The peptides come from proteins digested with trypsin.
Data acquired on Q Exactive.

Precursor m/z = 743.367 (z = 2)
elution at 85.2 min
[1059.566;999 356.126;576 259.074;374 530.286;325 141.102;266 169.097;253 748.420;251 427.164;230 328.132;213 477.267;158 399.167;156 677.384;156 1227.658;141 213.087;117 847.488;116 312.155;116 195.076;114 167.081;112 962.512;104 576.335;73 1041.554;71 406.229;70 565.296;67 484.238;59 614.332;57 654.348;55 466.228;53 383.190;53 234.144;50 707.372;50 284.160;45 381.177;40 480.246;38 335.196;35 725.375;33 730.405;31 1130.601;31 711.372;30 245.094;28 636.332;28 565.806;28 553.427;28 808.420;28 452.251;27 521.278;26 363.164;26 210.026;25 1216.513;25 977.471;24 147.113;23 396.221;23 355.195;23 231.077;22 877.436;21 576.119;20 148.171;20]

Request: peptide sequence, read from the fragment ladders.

Precursor m/z 743.367, charge 2+, neutral mass 1484.719 Da.

Reading the y ions from the C-terminus, with water plus a proton (19.018) as the start:
y1 147.113: +128.095 = K
y2 234.144: +87.031 = S
y3 335.196: +101.052 = T
y4 406.229: +71.033 = A
y5 477.267: +71.038 = A
y6 576.335: +99.068 = V
y7 677.384: +101.049 = T
y8 748.420: +71.036 = A
y9 847.488: +99.068 = V
y10 962.512: +115.024 = D
y11 1059.566: +97.054 = P
y12 1130.601: +71.035 = A
y13 1227.658: +97.057 = P
Subtracting the last y ion from MH+: 258.07 = a gap consistent with E + E

Start at 1.007 (a proton) and follow the b series from the N-terminus:
b2 259.074: +258.067 = a gap consistent with E + E
b3 356.126: +97.052 = P
b4 427.164: +71.038 = A

Partial sequence: [258.067]PAPDVATVAATSK.

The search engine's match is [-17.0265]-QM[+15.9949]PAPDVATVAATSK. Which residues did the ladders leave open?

[-17.0265]-QM[+15.9949] weighs 258.067, for the gap of 258.067.
Its calculated mass is 1484.718 Da, and the precursor gives 1484.719.

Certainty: secure
Peak annotations:
mz,ion
141.10,int(PA-28)
147.11,y1
169.10,int(PA)
195.08,b2-64
213.09,int(PD)
231.08,a2
234.14,y2
245.09,int(M[+15.9949]P)
259.07,b2
312.16,int(PDV)
328.13,a3
335.20,y3
356.13,b3
363.16,b4-64
381.18,int(PAPD)
383.19,int(APDV)
399.17,a4
406.23,y4
427.16,b4
477.27,y5
480.25,int(PAPDV)
484.24,int(PDVAT)
521.28,y11-18^2
530.29,y11^2
565.81,y12^2
576.34,y6
614.33,y13^2
677.38,y7
730.41,y8-18
748.42,y8
847.49,y9
962.51,y10
1041.55,y11-18
1059.57,y11
1130.60,y12
1227.66,y13